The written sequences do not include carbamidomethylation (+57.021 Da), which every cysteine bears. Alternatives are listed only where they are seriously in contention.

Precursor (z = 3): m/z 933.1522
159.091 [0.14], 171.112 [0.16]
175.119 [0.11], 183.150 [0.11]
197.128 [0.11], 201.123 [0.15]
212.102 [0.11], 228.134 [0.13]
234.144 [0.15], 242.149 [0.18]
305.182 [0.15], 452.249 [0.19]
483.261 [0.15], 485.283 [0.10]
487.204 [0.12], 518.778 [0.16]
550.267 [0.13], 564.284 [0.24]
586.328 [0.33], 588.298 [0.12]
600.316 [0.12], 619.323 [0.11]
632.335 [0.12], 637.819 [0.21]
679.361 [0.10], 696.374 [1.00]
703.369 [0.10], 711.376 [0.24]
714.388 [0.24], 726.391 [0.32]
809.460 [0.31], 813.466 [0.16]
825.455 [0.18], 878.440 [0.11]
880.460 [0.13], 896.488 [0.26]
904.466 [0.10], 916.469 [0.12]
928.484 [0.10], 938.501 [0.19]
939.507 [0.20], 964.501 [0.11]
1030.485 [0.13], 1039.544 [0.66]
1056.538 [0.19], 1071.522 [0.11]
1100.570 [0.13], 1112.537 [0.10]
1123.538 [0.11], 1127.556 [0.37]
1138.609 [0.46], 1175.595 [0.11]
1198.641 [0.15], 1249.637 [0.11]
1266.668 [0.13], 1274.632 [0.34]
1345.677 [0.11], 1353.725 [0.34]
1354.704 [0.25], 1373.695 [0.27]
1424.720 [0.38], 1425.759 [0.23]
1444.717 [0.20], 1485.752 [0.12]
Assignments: {"b2": 171.112, "int. VT": 201.123, "int. QV": 228.134, "y2": 234.144, "y3": 305.182, "y4": 452.249, "int. PFFAS": 550.267, "b12++": 564.284, "b13++": 637.819, "y6": 696.374, "b8": 726.391, "y7": 809.460, "b9": 825.455, "b10": 896.488, "y8": 938.501, "y8 isotope": 939.507, "y9": 1039.544, "b11": 1056.538, "b12": 1127.556, "y10": 1138.609, "y11-NH3": 1249.637, "y11": 1266.668, "b13": 1274.632, "y12": 1353.725, "b14": 1373.695, "y13": 1424.720, "b15": 1444.717}
Candidate: GLRGDAGVVACAFVASQVTELPFFASK 0.99
Modifications: only the fixed ones; Calculated mass: 2796.4269 Da; Precursor mass error: +2.8 ppm; Intensity explained: 59%; Backbone bonds with an ion: 18 of 26; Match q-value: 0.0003; Observed mass: 2796.435 Da; Order not fixed by the main ion series: G1-L2, R3-V8, P22-F23, S26-K27

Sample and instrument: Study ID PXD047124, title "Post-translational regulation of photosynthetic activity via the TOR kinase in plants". This one is from Nicotiana benthamiana. The sample: material: leaf; treatment: vehicle (DMSO). The digest was prepared with trypsin. Acquired on Q Exactive with HCD.